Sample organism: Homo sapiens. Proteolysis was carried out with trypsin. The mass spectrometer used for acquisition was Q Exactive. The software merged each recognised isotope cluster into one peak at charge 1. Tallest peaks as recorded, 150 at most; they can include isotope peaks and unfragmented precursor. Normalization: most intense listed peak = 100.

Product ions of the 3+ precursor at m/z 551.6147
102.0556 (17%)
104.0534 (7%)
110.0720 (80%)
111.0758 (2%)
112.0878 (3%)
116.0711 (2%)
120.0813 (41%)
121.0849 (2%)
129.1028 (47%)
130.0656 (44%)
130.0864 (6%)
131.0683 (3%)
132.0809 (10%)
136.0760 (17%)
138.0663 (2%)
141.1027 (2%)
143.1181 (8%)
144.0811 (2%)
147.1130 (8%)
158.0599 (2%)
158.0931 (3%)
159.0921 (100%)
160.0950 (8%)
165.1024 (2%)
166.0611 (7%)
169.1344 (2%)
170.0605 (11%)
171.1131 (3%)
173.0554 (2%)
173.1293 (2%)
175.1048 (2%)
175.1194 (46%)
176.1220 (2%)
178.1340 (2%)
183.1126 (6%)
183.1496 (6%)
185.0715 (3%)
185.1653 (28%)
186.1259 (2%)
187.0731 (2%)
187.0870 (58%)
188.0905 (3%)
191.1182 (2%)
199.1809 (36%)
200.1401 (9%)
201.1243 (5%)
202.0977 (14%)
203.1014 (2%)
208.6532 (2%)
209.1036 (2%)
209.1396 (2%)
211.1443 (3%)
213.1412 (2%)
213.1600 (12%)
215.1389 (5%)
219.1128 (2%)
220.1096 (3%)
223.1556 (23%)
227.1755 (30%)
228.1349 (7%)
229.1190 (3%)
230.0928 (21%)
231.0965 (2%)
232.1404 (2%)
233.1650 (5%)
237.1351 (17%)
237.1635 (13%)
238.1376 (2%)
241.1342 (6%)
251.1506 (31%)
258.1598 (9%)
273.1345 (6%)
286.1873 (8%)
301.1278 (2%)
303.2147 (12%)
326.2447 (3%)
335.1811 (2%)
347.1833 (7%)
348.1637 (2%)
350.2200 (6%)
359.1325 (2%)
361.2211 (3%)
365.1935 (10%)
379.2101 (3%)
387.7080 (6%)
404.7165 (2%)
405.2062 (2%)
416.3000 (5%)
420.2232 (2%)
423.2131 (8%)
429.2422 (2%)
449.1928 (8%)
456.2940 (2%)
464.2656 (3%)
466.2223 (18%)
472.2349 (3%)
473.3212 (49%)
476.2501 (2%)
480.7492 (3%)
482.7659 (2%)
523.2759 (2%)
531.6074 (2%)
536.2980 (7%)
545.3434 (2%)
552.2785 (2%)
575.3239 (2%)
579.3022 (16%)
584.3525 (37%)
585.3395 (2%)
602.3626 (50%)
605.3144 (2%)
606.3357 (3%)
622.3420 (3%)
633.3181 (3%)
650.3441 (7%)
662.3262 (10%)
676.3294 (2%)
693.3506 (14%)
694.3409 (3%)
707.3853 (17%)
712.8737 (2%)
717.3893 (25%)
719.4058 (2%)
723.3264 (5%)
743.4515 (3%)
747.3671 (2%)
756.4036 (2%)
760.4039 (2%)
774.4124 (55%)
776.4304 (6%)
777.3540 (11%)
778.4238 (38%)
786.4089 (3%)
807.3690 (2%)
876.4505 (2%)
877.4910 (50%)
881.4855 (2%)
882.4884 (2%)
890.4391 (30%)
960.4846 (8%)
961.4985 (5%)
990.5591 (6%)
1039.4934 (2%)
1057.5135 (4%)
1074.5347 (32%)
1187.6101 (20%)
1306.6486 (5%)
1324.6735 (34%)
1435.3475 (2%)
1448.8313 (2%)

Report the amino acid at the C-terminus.
It is arginine (R).

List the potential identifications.
[Carbamyl]-WVHLNWGDEGLKR, 0.85; alternatively other, 0.15

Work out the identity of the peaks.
{"175.1194": "y1", "303.2147": "y2", "416.3000": "y3", "208.6532": "y3^2+", "473.3212": "y4", "237.1635": "y4^2+", "602.3626": "y5", "717.3893": "y6", "774.4124": "y7", "387.7080": "y7^2+", "960.4846": "y8", "480.7492": "y8^2+", "1074.5347": "y9", "1187.6101": "y10", "1324.6735": "y11", "230.0928": "b1", "466.2223": "b3", "579.3022": "b4", "693.3506": "b5", "158.0931": "y1-NH3", "286.1873": "y2-NH3", "200.1401": "y3-NH3^2+", "456.2940": "y4-NH3", "584.3525": "y5-H2O", "585.3395": "y5-NH3", "756.4036": "y7-H2O", "472.2349": "y8-NH3^2+", "1057.5135": "y9-NH3", "676.3294": "b5-NH3", "202.0977": "a1", "143.1181": "internal GL-CO", "171.1131": "internal GL", "173.0554": "internal GD", "187.0731": "internal EG", "209.1396": "internal VH-CO", "223.1556": "internal HL-CO", "228.1349": "internal LN", "237.1351": "internal VH", "251.1506": "internal HL", "273.1345": "internal NW-CO", "301.1278": "internal NW", "350.2200": "internal VHL", "359.1325": "internal WGD", "365.1935": "internal HLN", "464.2656": "internal VHLN", "102.0556": "imm(E)", "110.0720": "imm(H)", "112.0878": "imm(R-NH3)", "159.0921": "imm(W)", "111.0758": "imm(H) M+1", "160.0950": "imm(W) M+1", "176.1220": "y1 M+1", "203.1014": "a1 M+1", "231.0965": "b1 M+1", "238.1376": "internal VH M+1"}

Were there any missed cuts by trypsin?
No cut occurred after K12, so the count is 1.

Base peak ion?
At m/z 159.0921 the ion is imm(W), which denotes the immonium ion of tryptophan.